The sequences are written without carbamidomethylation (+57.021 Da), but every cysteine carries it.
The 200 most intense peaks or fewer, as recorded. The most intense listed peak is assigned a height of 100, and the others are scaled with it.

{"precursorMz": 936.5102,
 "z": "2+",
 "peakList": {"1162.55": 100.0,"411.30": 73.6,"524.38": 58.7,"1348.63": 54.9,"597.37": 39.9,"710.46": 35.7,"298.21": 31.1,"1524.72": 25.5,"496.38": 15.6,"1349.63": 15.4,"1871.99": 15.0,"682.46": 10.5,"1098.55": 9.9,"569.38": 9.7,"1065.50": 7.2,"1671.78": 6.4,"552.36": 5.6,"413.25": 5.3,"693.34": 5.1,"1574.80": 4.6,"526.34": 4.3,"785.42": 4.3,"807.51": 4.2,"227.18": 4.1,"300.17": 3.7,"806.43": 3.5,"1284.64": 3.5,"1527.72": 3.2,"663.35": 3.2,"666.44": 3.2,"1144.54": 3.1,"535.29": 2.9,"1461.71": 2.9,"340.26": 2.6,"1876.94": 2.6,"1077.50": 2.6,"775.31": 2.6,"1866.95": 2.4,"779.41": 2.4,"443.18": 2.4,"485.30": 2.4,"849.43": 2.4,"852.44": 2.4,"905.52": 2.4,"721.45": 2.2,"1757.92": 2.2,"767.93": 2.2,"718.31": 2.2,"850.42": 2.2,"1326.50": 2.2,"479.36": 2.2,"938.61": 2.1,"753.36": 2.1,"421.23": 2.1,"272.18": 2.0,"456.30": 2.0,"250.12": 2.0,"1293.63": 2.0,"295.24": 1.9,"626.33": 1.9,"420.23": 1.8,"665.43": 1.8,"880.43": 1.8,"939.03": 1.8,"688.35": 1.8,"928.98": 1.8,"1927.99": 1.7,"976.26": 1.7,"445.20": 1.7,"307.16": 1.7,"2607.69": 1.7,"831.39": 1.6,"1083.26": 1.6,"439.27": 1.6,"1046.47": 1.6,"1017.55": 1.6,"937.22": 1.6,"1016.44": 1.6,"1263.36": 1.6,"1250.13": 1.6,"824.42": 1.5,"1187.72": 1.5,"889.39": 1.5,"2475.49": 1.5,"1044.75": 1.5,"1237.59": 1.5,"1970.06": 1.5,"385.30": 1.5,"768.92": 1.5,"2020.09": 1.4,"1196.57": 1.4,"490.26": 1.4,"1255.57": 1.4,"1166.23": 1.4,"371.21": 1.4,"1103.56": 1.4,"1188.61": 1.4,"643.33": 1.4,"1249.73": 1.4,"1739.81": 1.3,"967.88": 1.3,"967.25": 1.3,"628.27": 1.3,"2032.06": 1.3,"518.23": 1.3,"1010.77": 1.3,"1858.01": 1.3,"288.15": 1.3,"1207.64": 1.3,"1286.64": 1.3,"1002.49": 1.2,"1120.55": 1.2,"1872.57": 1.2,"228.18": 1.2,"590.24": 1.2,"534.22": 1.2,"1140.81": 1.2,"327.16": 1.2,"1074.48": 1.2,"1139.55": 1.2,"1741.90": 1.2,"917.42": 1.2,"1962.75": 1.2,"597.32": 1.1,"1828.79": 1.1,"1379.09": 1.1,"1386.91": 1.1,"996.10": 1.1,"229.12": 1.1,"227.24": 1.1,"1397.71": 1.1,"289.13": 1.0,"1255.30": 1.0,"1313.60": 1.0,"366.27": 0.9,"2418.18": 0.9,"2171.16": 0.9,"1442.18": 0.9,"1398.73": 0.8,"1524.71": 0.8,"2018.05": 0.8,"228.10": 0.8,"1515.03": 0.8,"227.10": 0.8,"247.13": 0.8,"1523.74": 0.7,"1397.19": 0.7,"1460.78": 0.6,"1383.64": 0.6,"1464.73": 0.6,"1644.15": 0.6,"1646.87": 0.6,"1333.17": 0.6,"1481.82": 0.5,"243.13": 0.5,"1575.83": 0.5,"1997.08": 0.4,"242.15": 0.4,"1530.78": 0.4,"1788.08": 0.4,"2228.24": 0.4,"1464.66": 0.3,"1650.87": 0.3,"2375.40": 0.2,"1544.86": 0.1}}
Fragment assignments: 535.29 (y4), 663.35 (y5), 849.43 (y6), 1065.50 (y8), 1162.55 (y9), 1348.63 (y10), 1461.71 (y11), 1574.80 (y12), 227.18 (b2), 298.21 (b3), 411.30 (b4), 524.38 (b5), 710.46 (b6), 807.51 (b7), 785.42 (y6-CH4SO), 1098.55 (y9-CH4SO), 1144.54 (y9-H2O), 1284.64 (y10-CH4SO), 1741.90 (y14-NH3), 496.38 (a5), 682.46 (a6), 1871.99 (p), 242.15 (internal IQ), 272.18 (internal IW-CO), 300.17 (internal IW), 413.25 (internal LIW), 628.27 (internal PSEWQ), 775.31 (internal PSEWQM[Oxidation]), 228.18 (b2 iso1), 1349.63 (y10 iso1)
Best hit: LIALIWPSEWQM[Oxidation]IQK
P(correct): 99%
Modifications: oxidation on M12
Molecular formula: C89H138N20O22S
Calculated mass: 1871.0015 Da
Error: +2.3 ppm
Backbone bonds with an ion: 9 of 14
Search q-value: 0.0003
Protein match: Ubiquitin carboxyl-terminal hydrolase 48 (Usp48, A2ALR9)
Location: 796-810
Stretches of unproven order: S8-E9, M12-K15

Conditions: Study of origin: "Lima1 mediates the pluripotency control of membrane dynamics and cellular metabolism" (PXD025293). organism=Mus musculus. Conditions of this sample: treatment: proximity-dependent biotinylation of Lima1 interactors; extract: anti-biotin antibody enrichment of biotinylated peptides. Proteins were proteolysed with trypsin. Source instrument: timsTOF Pro. The software merged each recognised isotope cluster into one peak at charge 1.